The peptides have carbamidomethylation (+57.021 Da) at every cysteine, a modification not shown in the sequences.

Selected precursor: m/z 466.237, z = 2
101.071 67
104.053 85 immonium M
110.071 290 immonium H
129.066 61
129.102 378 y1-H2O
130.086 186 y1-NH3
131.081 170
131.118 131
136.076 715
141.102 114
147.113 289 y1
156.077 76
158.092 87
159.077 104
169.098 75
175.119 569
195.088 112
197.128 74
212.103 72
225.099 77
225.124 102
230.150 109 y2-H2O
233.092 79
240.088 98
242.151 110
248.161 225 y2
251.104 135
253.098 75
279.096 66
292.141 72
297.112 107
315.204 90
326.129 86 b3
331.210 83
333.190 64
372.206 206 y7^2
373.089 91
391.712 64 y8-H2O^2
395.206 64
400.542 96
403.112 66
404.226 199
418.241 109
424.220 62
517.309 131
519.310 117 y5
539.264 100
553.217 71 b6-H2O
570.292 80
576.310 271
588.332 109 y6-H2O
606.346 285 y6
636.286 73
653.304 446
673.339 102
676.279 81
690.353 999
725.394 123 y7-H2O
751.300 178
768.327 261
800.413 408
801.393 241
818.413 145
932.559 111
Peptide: MGHSASLTK 99%
Modifications: none
Theoretical neutral mass: 930.4593 Da
Share of listed intensity explained: 25%
Backbone bonds with an ion: 5 of 8
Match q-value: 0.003
Organism: Mus musculus
Stretches of unproven order: M1-G2, A5-L7

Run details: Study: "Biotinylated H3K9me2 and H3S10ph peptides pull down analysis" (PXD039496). The sample material stems from Mus musculus. Mouse spermatogonial stem cells were differentiated in vitro for 48 h by co-culture with testicular somatic cells, and lysates were used for pull-down with biotinylated histone H3 peptides. Unmodified H3, H3K9me2 and H3S10ph peptide baits (three replicates each) were compared to identify modification-specific binding proteins. Sample details: strain: EGFP-SSC cell line; material: spermatogonial stem cell lysate; treatment: H3S10ph peptide bait; time: 48 h differentiation co-culture; extract: biotin-streptavidin peptide pull-down, on-bead digest. Enzymatic digestion was performed using trypsin. The experiment used Orbitrap Fusion Lumos as its mass spectrometer. Charge deconvolution was applied to those fragments whose charge was readable.